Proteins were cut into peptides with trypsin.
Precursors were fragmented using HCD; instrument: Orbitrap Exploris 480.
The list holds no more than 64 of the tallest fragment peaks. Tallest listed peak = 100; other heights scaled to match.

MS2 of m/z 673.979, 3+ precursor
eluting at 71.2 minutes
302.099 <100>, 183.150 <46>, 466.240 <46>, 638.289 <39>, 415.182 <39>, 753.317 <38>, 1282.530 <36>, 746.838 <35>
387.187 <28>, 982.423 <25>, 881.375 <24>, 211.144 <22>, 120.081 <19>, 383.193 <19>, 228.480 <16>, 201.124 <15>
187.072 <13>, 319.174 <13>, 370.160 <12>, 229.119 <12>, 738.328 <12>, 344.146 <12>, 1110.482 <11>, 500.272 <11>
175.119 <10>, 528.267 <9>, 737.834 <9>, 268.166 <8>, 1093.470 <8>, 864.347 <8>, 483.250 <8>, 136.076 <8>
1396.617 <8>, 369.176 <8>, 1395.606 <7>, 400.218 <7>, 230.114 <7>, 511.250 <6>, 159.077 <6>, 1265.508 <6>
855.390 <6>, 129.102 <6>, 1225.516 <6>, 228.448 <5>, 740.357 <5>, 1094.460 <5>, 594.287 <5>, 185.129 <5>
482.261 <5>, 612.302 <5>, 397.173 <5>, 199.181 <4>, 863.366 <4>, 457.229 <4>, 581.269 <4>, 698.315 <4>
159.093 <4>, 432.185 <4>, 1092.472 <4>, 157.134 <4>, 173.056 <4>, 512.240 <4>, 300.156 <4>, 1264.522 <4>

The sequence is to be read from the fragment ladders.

Precursor: m/z 673.979; charge: 3+; neutral mass: 2018.915 Da.

From the C-terminus, the y series, with water plus one proton (19.018) as its origin:
y1 175.119: +156.101 = R
y3 319.174: +144.055 = a gap consistent with G + S
y4 466.240: +147.066 = F
y5 581.269: +115.029 = D
y6 638.289: +57.020 = G
y7 753.317: +115.028 = D
y8 881.375: +128.058 = Q
y9 982.423: +101.048 = T
y10 1110.482: +128.059 = Q
y11 1225.516: +115.034 = D
y12 1282.530: +57.014 = G
y13 1395.606: +113.076 = L/I
Step from the final y ion to the whole peptide (MH+): 624.32 = an unread stretch

The b series goes from the N-terminus, and its starting value is a proton (1.007):
b 187.072: +186.065 = a gap consistent with W, or A + D, or E + G
b 302.099: +115.027 = D
b 415.182: +113.083 = L/I
b 528.267: +113.085 = L/I

Given the precursor mass, the b ion at 528.267 and the y ion at 1395.606 break bonds that are 97.06 apart: P

That gives <gap 186.065>DLLPLGDQTQDGDF<gap 144.055>R; these steps do not settle the rest. Each L may be isoleucine.

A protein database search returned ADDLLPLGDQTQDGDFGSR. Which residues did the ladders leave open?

Gap 186.065 -> AD (186.064)
Gap 144.055 -> GS (144.053)
Whole peptide: calculated 2018.918 Da, measured 2018.915.

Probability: 0.99
Fragment ions: imm F = 120.081; a2+ = 159.077; internal GD = 173.056; y1+ = 175.119; internal LP-CO = 183.150; b2+ = 187.072; internal DL-CO = 201.124; internal LP = 211.144; internal DL = 229.119; internal QT = 230.114; internal PLG = 268.166; b3+ = 302.099; y3+ = 319.174; internal DDL = 344.146; internal PLGD = 383.193; a4+ = 387.187; b4-H2O+ = 397.173; b4+ = 415.182; y8-H2O++ = 432.185; internal DDLL = 457.229; y4+ = 466.240; a5+ = 500.272; internal PLGDQ = 511.250; b5+ = 528.267; y5+ = 581.269; internal PLGDQT = 612.302; y6+ = 638.289; y13++ = 698.315; y14-H2O++ = 737.834; y14-NH3++ = 738.328; y14++ = 746.838; y7+ = 753.317; y8-H2O+ = 863.366; y8-NH3+ = 864.347; y8+ = 881.375; y9+ = 982.423; y10-H2O+ = 1092.472; y10+ = 1110.482; y11+ = 1225.516; y12-H2O+ = 1264.522; y12-NH3+ = 1265.508; y12+ = 1282.530; y13+ = 1395.606; y13+ iso1 = 1396.617